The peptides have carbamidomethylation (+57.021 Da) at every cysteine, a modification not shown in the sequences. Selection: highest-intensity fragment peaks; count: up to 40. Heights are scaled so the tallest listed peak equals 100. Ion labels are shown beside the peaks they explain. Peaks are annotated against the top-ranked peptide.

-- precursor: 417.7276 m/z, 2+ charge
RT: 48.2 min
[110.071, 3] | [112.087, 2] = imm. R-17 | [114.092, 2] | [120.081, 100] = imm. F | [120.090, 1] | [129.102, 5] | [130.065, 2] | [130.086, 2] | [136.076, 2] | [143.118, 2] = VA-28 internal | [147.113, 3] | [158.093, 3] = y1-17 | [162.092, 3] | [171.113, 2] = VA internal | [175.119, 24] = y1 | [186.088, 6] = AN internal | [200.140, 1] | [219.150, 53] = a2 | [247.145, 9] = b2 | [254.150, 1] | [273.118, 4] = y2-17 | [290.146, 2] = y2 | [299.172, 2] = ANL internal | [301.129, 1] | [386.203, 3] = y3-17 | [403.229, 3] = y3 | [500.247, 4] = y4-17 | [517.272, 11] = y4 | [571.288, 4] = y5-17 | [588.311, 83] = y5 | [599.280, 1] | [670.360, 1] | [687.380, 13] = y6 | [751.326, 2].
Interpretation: FVANLDR, probability 99%
Calculated mass: 833.4396 Da; Organism: Bombyx mori; Neutral mass: 833.441 Da

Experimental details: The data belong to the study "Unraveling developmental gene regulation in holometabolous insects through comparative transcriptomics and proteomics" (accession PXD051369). Material from Bombyx mori was analysed. Experimental condition: material: whole animal; time: pupa, day 3 post-pupation; stage: pupa. Protease used: trypsin. Instrument and fragmentation method: Orbitrap Exploris 480, HCD.